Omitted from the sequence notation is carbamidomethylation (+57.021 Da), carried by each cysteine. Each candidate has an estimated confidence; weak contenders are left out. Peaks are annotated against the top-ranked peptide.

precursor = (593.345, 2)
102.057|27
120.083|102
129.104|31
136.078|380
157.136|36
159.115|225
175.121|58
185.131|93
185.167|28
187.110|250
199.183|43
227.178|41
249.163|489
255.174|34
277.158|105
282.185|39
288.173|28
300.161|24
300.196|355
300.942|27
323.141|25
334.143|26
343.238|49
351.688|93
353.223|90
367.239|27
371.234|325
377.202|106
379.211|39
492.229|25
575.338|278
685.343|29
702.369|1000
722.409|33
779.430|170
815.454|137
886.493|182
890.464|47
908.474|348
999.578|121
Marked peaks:
ion	m/z
y1	175.121
y3	377.202
y4	492.229
y6	702.369
y6 2+	351.688
y7	815.454
y8	886.493
y9	999.578
b2	187.110
b3	300.196
b4	371.234
y6-NH3	685.343
b3-H2O	282.185
b4-H2O	353.223
a2	159.115
a4	343.238
internal LA-CO	157.136
internal LA	185.131
Proposed peptides:
- SVLAIPIDMAR [confident, 99%]
Modified residues: none | Molecular formula: C52H92N14O15S | Monoisotopic mass: 1184.6587 Da | Share of listed intensity explained: 58% | Bond coverage: 7 of 10 | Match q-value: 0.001 | Protein: P-type Ca(2+) transporter (RAK27_13130, A0AAW9K151) | Residues: 861-871 | Neutral mass: 1184.675 Da | Order taken from the database: S1-V2, P6-I7, M9-A10

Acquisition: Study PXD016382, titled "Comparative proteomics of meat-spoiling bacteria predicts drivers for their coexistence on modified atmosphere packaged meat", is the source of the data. Sample details: material: bacterial cells; medium: meat simulation medium; time: exponential growth phase. The proteins had been digested by trypsin. Instrument: Q Exactive HF-X, HCD.